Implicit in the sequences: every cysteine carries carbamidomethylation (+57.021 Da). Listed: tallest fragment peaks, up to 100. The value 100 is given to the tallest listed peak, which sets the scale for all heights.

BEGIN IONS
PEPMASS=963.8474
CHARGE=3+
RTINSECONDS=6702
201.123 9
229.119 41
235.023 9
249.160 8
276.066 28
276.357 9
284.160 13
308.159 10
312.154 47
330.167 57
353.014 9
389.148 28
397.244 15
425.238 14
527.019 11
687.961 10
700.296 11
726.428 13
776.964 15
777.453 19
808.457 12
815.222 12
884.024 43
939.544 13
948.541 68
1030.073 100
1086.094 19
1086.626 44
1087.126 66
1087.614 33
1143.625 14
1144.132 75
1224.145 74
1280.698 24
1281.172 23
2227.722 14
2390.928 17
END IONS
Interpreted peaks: 726.43: y12^2+ | 776.96: y13^2+ +T | 884.02: y15^2+ +TL | 948.54: y16^2+ +E | 1030.07: y17^2+ +Y | 1086.63: y18^2+ +L | 1144.13: y19^2+ +D | 1224.15: y20^2+ +C | 1280.70: y21^2+ +L | 229.12: b2 +LD | 330.17: b3 +T | 808.46: y6-H2O | 939.54: y16-H2O^2+ | 312.15: b3-H2O | 425.24: b4-H2O | 700.30: b6-H2O | 201.12: a2 | 276.07: int CD | 389.15: int LCD | 1087.13: y18^2+ 13C
Candidate sequences:
1. LDTLCDLYETLTITQAVIFINTR(+10.01)R(+10.01): tentative
2. LDTLCDLYETLTITQAVIFLNTR(+10.01)R(+10.01): tentative

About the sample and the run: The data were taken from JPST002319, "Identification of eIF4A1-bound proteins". The sample under study is from Homo sapiens. Experimental condition: strain: HEK293; material: cells; extract: streptavidin pulldown; silac mix: light naive cells vs heavy SBP-tagged eIF4A1-expressing cells. The proteins were cleaved with trypsin. MS instrument: Q Exactive.